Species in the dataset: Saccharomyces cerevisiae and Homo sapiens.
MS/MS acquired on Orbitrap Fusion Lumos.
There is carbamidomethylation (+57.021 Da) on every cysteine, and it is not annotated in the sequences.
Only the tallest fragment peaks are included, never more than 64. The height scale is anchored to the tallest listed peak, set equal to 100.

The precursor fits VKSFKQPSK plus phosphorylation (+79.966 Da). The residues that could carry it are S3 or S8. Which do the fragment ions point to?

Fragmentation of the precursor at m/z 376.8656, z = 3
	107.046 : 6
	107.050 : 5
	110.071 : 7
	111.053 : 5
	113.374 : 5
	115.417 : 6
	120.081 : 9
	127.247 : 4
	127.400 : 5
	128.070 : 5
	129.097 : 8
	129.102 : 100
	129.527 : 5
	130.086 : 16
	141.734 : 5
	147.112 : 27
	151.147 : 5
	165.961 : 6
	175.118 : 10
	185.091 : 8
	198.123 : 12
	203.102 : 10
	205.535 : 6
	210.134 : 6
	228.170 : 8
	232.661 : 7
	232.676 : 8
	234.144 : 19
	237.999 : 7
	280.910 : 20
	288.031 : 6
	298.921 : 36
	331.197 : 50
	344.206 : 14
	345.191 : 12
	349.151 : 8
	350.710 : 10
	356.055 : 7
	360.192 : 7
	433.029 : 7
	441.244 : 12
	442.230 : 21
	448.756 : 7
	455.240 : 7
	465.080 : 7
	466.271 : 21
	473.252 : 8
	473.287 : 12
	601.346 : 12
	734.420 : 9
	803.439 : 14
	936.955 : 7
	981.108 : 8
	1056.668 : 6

Looking at y2 at 234.144, y3 at 331.197 and y6 at 734.420, the match is with S3, not with S8. The peptide is VKS[Phospho]FKQPSK; the site is S3.

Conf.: 99%
Identified fragments:
y1 147.11
y2 234.14
y3 331.20
y6 734.42
b2 228.17
y1-H2O 129.10
y1-NH3 130.09
y4-H2O 441.24
y4-NH3 442.23
y7-H3PO4 803.44
y8-H3PO4²⁺ 466.27
b6-H3PO4²⁺ 350.71
p-H3PO4³⁺ 344.21
immonium F 120.08